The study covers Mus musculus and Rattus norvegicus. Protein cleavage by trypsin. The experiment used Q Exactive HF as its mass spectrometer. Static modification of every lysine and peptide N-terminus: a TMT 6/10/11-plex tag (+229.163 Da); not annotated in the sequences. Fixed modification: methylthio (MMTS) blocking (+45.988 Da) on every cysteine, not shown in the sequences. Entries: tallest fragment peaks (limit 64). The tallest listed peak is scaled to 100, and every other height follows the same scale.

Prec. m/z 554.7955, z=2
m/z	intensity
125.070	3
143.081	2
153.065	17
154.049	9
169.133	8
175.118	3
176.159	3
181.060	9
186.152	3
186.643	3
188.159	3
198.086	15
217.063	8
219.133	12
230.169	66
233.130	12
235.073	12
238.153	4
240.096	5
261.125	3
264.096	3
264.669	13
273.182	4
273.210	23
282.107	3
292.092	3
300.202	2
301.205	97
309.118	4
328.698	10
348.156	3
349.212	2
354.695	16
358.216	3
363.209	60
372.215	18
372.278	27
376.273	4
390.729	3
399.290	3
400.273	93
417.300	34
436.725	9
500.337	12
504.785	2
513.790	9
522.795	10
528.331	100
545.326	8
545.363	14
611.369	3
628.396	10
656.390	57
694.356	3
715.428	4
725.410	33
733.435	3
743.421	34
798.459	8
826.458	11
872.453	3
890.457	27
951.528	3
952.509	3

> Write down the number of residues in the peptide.
It has 8 residues.

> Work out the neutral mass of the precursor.
By the relation M = (m/z − 1.00728) × 2, M is 1107.576 Da.

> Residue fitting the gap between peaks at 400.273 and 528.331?
Measured gap 128.058 versus residue mass 128.059: a match to glutamine (Q).

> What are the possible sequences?
AVQQSM[+15.9949]LS
Estimated confidence: 99%
Other candidates: n/a

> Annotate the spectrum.
SM[+15.9949]-H2O internal (217.06), y2 (219.13), whole tag (230.17), M[+15.9949]L-CO internal (233.13), SM[+15.9949] internal (235.07), M[+15.9949]L internal (261.13), a1 (273.21), b1 (301.21), y3-H2O (348.16), a2 (372.28), b2 (400.27), a3 (500.34), parent-CH4SO²⁺ (522.80), b3 (528.33), a4 (628.40), b4 (656.39), a5 (715.43), b5-H2O (725.41), b5 (743.42), b6-CH4SO (826.46), b6-H2O (872.45), b6 (890.46)